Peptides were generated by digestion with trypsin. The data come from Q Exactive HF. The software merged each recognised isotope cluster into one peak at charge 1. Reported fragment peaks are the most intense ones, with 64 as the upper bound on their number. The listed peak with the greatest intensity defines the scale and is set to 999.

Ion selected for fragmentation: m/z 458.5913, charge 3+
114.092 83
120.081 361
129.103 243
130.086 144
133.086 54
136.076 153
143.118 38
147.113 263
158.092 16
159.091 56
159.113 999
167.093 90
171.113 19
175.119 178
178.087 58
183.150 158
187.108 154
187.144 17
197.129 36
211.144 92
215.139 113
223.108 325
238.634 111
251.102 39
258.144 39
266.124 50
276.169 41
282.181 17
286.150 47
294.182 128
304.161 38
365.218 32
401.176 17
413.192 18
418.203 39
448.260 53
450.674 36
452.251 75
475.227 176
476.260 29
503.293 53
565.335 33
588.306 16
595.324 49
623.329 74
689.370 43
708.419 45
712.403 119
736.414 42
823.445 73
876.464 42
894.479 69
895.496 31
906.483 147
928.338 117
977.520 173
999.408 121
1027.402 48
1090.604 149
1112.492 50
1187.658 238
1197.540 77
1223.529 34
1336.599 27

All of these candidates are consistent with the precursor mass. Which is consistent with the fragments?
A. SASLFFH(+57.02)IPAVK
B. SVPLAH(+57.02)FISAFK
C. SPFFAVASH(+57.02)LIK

B = SVPLAH(+57.02)FISAFK.

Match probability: 90%
Peaks accounted for: 159.113: a2 | 120.081: imm(F) | 147.113: y1 | 129.103: y1-H2O | 1187.658: y10 | 977.520: y8 | 183.150: PL-CO internal | 187.108: b2 | 1090.604: y9 | 906.483: y7 | 130.086: y1-NH3 | 294.182: y2 | 712.403: y6 | 211.144: PL internal | 452.251: y4 | 623.329: PLAH(+57.02)F internal | 266.124: AH(+57.02) internal | 736.414: PLAH(+57.02)FI internal | 276.169: y2-H2O | 197.129: VP internal | 565.335: y5 | 365.218: y3 | 476.260: PLAH(+57.02) internal | 413.192: AH(+57.02)F internal | 282.181: PLA internal